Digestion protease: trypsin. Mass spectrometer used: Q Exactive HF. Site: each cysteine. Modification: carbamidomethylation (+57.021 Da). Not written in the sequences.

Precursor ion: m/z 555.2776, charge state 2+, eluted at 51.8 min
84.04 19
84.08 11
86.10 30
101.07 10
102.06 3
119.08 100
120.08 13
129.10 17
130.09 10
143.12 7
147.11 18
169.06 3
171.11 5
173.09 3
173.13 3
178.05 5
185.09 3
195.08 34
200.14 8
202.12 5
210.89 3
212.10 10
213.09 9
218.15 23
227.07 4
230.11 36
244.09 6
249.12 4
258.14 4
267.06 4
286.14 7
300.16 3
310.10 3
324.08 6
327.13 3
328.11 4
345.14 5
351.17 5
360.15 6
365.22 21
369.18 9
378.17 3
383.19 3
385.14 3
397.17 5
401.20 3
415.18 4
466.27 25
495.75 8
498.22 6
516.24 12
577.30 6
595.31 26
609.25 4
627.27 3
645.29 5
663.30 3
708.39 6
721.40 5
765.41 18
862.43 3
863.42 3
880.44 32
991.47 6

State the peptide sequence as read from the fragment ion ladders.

The precursor is at m/z 555.2776, its charge is 2+, and its neutral mass is 1108.541 Da.

y series (read from the C-terminus; start 19.018, water plus a proton):
y1 147.11: +128.09 = K
y2 218.15: +71.04 = A
y3 365.22: +147.07 = F
y4 466.27: +101.05 = T
y5 595.31: +129.04 = E
y6 708.39: +113.08 = L/I
y7 765.41: +57.02 = G
y8 880.44: +115.03 = D
Interval from the last y ion to the full peptide (MH+): 229.11 = a gap (could be Q + T, in either order)

In the b series, reading runs from the N-terminus and begins at a proton (1.007):
b2 230.11: +229.10 = a gap (could be Q + T, in either order)
b3 345.14: +115.03 = D

These singly charged ions give only part of the sequence: [229.10]DGLETFAK. L stands for leucine or isoleucine, which have the same mass.

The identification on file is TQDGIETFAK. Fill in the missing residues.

229.10 Da is TQ, whose residues add up to 229.106.
The whole peptide comes to 1108.540 Da, against 1108.541 measured.

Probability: 99%
Assignments:
84.04 immonium E-H2O
84.08 immonium K-NH3
86.10 immonium L/I
101.07 immonium Q
102.06 immonium E
120.08 immonium F
129.10 y1-H2O
130.09 y1-NH3
143.12 internal GI-CO
147.11 y1
171.11 internal GI
200.14 y2-H2O
202.12 a2
212.10 b2-H2O
213.09 b2-NH3
218.15 y2
230.11 b2
244.09 internal QD
249.12 internal TF
286.14 internal DGI
300.16 internal GIE
327.13 b3-H2O
328.11 b3-NH3
345.14 b3
360.15 internal ETF-H2O
365.22 y3
378.17 internal ETF
385.14 b4-NH3
401.20 internal GIET
415.18 internal DGIE
466.27 y4
495.75 y9-H2O++
498.22 b5-NH3
577.30 y5-H2O
595.31 y5
708.39 y6
765.41 y7
862.43 y8-H2O
863.42 y8-NH3
880.44 y8
991.47 y9-NH3